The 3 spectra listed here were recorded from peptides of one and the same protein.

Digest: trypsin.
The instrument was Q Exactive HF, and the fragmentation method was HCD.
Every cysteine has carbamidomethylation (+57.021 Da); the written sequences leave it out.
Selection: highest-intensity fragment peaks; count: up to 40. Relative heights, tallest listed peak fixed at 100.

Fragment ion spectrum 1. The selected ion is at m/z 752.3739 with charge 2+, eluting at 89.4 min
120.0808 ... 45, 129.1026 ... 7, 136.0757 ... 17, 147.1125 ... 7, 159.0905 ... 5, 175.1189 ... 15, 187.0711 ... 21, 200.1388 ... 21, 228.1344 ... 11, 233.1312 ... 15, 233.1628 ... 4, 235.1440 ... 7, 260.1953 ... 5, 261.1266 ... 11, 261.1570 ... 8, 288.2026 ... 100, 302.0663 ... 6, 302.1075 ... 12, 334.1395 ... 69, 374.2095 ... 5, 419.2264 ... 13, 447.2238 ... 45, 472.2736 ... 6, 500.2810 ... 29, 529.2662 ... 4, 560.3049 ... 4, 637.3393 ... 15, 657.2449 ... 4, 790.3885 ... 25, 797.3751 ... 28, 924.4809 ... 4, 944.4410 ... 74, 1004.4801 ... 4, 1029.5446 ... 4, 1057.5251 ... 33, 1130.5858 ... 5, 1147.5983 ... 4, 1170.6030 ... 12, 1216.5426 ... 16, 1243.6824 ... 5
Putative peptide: GEFLIFCHPDIR [high, 99%]
Peak identities:
175.1189	y_1
288.2026	y_2
500.2810	y_4
637.3393	y_5
797.3751	y_6
944.4410	y_7
1057.5251	y_8
529.2662	y_8^2+
1170.6030	y_9
187.0711	b_2
334.1395	b_3
447.2238	b_4
560.3049	b_5
1216.5426	b_10
419.2264	a_4
120.0808	immonium F

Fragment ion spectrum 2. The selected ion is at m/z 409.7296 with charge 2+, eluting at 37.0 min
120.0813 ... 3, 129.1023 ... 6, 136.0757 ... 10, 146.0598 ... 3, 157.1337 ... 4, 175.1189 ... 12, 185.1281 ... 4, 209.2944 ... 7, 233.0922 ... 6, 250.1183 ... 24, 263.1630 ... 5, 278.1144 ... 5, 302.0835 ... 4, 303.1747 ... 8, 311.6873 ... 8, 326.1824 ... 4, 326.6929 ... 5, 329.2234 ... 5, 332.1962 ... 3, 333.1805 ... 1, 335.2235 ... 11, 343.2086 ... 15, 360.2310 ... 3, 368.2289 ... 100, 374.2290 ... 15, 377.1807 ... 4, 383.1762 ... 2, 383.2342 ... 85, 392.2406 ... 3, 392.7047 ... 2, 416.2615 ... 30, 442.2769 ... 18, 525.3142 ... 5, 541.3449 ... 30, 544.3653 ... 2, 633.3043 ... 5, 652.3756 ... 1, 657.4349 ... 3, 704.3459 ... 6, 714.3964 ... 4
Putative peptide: NYVVPAR [high, 99%]
Peak identities:
175.1189	y_1
343.2086	y_3
442.2769	y_4
541.3449	y_5
278.1144	b_2
377.1807	b_3
326.1824	y_3-NH3
250.1183	a_2
136.0757	immonium Y

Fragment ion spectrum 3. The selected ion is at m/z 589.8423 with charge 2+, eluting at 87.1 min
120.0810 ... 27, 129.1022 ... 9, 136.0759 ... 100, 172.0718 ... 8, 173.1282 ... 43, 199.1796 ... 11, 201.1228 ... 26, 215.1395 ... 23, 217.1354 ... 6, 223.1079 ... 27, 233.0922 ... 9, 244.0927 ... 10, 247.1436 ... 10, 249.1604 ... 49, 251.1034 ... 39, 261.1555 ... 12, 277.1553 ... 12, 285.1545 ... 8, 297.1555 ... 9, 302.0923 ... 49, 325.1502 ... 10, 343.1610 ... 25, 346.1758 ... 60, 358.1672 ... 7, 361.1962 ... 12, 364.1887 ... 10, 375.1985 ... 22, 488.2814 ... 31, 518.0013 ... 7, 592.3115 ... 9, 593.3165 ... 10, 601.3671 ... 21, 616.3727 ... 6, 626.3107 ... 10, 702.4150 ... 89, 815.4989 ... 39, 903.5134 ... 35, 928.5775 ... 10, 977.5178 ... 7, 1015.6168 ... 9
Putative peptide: YSIITIINNK [high, 99%]
Peak identities:
261.1555	y_2
375.1985	y_3
488.2814	y_4
601.3671	y_5
702.4150	y_6
815.4989	y_7
928.5775	y_8
1015.6168	y_9
251.1034	b_2
364.1887	b_3
129.1022	y_1-H2O
233.0922	b_2-H2O
346.1758	b_3-H2O
223.1079	a_2
173.1282	int. SI-CO
201.1228	int. SI
215.1395	int. IT
136.0759	immonium Y

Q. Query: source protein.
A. Streptomycin biosynthesis protein StrF domain-containing protein (BSQ49_03985, A0A3S6QN82, Liquorilactobacillus hordei).

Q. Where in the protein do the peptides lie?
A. YSIITIINNK (11-20), GEFLIFCHPDIR (66-77), NYVVPAR (184-190).

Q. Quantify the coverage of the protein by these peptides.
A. Coverage: 29 of 259 residues, 11%.